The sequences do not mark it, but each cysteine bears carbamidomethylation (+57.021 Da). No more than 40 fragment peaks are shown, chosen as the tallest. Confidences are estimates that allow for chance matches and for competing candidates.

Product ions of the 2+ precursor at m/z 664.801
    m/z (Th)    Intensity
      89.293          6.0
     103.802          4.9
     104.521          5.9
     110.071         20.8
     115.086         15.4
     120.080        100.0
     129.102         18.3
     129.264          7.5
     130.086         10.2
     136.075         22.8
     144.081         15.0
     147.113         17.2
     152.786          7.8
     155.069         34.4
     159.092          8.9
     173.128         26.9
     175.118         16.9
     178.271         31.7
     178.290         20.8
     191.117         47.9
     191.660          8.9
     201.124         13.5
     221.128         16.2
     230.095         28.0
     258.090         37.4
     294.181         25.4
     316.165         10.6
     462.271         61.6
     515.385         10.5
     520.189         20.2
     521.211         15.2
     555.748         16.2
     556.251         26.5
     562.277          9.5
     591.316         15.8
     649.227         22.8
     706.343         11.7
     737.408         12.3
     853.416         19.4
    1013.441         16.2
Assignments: 120.080: Imm-F, 129.102: y1-H2O, 130.086: y1-NH3, 147.113: y1, 191.117: a2, 230.095: int PC-CO, 258.090: int PC, 294.181: y2, 316.165: b3, 462.271: y4, 520.189: int PCFD, 555.748: y9++, 591.316: y5, 649.227: int PCFDE, 706.343: y6, 853.416: y7, 1013.441: y8
Sequence: AFPCFDEPAFK
Chance of being right: 0.99
Molecular formula: C63H85N13O17S
Monoisotopic mass: 1327.5907 Da

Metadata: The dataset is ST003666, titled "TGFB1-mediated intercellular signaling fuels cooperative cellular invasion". Source organism: Homo sapiens. Experimental condition: material: conditioned medium; strain: leader subpopulation. Protein digestion was performed with trypsin. Mass spectrometer: Thermo Orbitrap Fusion Lumos Tribrid. Fragmentation method: HCD.